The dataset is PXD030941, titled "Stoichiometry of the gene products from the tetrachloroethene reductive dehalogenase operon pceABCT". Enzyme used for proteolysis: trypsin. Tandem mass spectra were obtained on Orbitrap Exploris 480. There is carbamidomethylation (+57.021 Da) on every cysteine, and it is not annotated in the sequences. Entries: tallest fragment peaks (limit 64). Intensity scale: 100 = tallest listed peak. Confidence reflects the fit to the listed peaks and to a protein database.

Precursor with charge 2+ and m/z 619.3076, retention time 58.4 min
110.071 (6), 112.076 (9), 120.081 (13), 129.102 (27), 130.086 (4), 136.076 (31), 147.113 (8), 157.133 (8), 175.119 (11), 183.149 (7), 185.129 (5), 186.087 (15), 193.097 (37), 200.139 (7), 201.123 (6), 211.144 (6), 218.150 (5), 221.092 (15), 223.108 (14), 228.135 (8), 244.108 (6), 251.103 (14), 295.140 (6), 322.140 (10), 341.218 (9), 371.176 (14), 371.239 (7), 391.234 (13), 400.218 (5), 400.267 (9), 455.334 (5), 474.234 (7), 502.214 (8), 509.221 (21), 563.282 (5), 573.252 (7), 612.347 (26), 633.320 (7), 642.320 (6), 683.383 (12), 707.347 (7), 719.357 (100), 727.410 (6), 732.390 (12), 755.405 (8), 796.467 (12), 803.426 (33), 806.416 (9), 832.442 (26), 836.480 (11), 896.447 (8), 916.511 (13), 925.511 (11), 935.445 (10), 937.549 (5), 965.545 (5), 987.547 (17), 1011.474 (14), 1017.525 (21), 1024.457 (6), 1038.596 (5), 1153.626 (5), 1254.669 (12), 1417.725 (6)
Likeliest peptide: GYGQLPICMAK, probability 99%
Molecular formula: C54H88N14O15S2
Calculated monoisotopic mass: 1236.5995 Da
Error: +0.9 ppm
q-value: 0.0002
Order not fixed by the main ion series: G1-Y2, G3-Q4, P6-I7, C8-M9
Ion assignments: y1 = 147.113 | y2 = 218.150 | y4 = 509.221 | y6 = 719.357 | y7 = 832.442 | y9 = 1017.525 | b2 = 221.092 | y1-H2O = 129.102 | y1-NH3 = 130.086 | y2-H2O = 200.139 | y2-NH3 = 201.123 | a2 = 193.097 | internal-PIC = 371.176 | internal-PICM = 502.214 | internal-PICMA = 573.252 | immonium Y = 136.076